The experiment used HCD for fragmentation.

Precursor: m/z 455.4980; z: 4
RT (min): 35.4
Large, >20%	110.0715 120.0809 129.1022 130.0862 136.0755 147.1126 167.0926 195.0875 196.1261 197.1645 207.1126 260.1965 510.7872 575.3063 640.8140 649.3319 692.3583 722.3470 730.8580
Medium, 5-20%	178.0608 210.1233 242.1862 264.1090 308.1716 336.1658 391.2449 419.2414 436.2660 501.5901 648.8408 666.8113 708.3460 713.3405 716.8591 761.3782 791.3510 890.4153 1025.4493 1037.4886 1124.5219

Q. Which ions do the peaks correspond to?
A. y1 (147.1126); y2 (260.1965); y8++ (510.7872); y9++ (575.3063); y10++ (648.8408); y11++ (692.3583); b2 (242.1862); b4 (436.2660); b11++ (649.3319); b12++ (730.8580); y1-H2O (129.1022); y1-NH3 (130.0862); b4-NH3 (419.2414); b4-NH3++ (210.1233); b11-NH3++ (640.8140); b12-NH3++ (722.3470); int. GH-CO (167.0926); int. GH (195.0875); int. IGH (308.1716); imm. H (110.0715); imm. F (120.0809); imm. Y (136.0755)

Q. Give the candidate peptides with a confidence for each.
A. KIGHSFENRPMYVLK [very strong, 99%]

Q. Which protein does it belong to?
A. Carboxypeptidase A4 (CPA4, Q9UI42), residues 148 to 162.

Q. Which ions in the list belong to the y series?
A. y1, y2, y8, y9, y10 and y11.